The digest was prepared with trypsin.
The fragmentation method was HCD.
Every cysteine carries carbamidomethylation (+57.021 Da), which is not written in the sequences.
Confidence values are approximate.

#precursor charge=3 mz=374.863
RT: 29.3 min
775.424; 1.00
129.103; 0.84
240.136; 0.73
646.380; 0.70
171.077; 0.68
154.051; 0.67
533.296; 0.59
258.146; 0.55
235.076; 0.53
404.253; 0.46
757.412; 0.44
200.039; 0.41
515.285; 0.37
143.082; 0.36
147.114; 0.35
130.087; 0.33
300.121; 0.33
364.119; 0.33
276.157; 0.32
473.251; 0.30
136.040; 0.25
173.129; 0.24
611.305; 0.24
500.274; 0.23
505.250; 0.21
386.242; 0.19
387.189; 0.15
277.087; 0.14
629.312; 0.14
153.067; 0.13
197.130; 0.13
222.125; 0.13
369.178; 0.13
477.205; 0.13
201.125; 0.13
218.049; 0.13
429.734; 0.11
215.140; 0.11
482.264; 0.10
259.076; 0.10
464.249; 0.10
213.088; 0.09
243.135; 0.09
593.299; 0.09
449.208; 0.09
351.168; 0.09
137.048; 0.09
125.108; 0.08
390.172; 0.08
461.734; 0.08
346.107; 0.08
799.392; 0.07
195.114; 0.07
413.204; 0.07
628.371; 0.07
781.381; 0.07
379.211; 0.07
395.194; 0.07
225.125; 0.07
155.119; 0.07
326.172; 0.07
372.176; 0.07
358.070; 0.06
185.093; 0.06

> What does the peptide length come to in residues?
Peptide length = 9 residues.

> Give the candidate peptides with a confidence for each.
LSM[Oxidation]EIEKEK
ID confidence: 99%

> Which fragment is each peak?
{"147.114": "y1", "276.157": "y2", "404.253": "y3", "533.296": "y4", "646.380": "y5", "775.424": "y6", "461.734": "y7²⁺", "505.250": "y8²⁺", "201.125": "b2", "477.205": "b4", "129.103": "y1-H2O", "130.087": "y1-NH3", "258.146": "y2-H2O", "386.242": "y3-H2O", "515.285": "y4-H2O", "628.371": "y5-H2O", "757.412": "y6-H2O", "379.211": "y6-H2O²⁺", "429.734": "y7-CH4SO²⁺", "473.251": "y8-CH4SO²⁺", "413.204": "b4-CH4SO", "173.129": "a2", "449.208": "a4", "215.140": "internal EI-CO", "225.125": "internal EI-H2O", "235.076": "internal SM[Oxidation]", "243.135": "internal EI", "259.076": "internal M[Oxidation]E-H2O", "277.087": "internal M[Oxidation]E", "346.107": "internal SM[Oxidation]E-H2O", "364.119": "internal SM[Oxidation]E", "369.178": "internal EKE-H2O", "372.176": "internal EIE", "387.189": "internal EKE", "390.172": "internal M[Oxidation]EI", "500.274": "internal EIEK"}

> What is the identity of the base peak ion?
Ion y6 is the peak at m/z 775.424: the last 6 residues (EIEKEK), charge 1+.

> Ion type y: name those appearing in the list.
y1, y2, y3, y4, y5, y6, y7 and y8.

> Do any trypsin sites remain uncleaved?
The peptide has 1, after K7.

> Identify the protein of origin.
Merlin (NF2, P35240), residues 517 to 525.